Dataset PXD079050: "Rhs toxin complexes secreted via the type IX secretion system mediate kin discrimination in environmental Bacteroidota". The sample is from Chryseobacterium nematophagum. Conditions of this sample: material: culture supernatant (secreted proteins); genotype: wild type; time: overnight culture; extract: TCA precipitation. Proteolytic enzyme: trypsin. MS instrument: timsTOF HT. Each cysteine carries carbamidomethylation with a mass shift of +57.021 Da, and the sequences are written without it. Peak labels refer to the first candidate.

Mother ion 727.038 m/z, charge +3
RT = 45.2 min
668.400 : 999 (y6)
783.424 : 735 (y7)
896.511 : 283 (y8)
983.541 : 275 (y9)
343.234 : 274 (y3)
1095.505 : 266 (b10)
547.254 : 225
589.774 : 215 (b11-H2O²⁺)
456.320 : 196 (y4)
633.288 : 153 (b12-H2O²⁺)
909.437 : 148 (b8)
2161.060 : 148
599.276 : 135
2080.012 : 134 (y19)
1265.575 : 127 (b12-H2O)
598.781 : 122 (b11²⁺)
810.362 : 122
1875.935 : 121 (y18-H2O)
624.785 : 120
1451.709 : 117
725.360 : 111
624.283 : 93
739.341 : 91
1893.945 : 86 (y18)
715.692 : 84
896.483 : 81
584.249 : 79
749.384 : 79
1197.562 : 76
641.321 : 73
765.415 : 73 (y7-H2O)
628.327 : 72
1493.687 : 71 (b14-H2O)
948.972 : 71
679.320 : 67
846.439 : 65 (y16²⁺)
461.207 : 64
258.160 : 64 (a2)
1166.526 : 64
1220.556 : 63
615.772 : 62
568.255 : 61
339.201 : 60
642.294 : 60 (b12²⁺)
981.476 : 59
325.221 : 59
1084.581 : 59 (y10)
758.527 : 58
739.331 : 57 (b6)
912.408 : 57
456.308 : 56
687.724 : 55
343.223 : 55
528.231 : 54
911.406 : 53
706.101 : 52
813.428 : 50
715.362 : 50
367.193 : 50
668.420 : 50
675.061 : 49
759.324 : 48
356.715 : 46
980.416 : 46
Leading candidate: VWMAHNLGADTSLDPDIPVK
Conf.: 99%
Modifications: none
Formula: C97H151N25O30S
Matched intensity: 59%
Order not fixed by the main ion series: M3-A4, H5-N6, L7-G8, A9-D10, P15-D16, P18-K20